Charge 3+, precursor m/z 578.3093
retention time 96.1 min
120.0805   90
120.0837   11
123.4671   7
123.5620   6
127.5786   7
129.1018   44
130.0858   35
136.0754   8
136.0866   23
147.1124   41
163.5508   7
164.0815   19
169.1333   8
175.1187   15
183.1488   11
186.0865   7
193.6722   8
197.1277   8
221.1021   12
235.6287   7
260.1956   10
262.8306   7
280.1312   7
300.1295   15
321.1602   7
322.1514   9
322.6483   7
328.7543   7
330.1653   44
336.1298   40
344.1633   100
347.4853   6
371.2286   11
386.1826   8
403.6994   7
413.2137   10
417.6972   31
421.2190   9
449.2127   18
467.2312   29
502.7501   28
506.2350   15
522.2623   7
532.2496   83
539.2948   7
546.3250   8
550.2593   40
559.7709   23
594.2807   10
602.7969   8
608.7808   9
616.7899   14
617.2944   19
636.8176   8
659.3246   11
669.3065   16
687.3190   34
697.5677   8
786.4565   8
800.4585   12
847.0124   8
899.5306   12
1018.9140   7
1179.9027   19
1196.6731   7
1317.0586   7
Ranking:
  (+26)-HGDLTHFVANNLQLK	probable, 90%
Monoisotopic mass: 1731.9057 Da | Intensity explained: 76% | Backbone bonds with an ion: 13 of 14 | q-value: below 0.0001 | Source protein: BLOC-1-related complex subunit 6 (BORCS6, Q96GS4) | Position in protein: 210-224 | Protein's organism: Homo sapiens | Observed mass: 1731.906 Da
Peak labels:
* 120.0805 = imm F
* 129.1018 = y1-H2O+
* 130.0858 = y1-NH3+
* 136.0866 = a1+
* 147.1124 = y1+
* 164.0815 = b1+
* 186.0865 = internal AN
* 221.1021 = b2+
* 260.1956 = y2+
* 300.1295 = internal ANN
* 330.1653 = internal DLT
* 336.1298 = b3+
* 344.1633 = b6++
* 371.2286 = y3-NH3+
* 386.1826 = internal THF
* 413.2137 = internal ANNL
* 417.6972 = b7++
* 421.2190 = a4+
* 449.2127 = b4+
* 467.2312 = b8++
* 502.7501 = b9++
* 522.2623 = a5+
* 532.2496 = b5-H2O+
* 550.2593 = b5+
* 559.7709 = b10++
* 616.7899 = b11++
* 617.2944 = b11++ isotope
* 659.3246 = a6+
* 669.3065 = b6-H2O+
* 687.3190 = b6+
* 800.4585 = y7+
* 899.5306 = y8+

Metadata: Material from Homo sapiens was analysed. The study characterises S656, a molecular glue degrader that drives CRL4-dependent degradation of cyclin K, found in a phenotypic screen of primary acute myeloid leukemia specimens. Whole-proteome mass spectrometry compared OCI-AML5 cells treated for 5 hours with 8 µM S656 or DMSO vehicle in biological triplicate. Peptides were produced with trypsin as the protease. Acquisition: HCD on Q Exactive HF.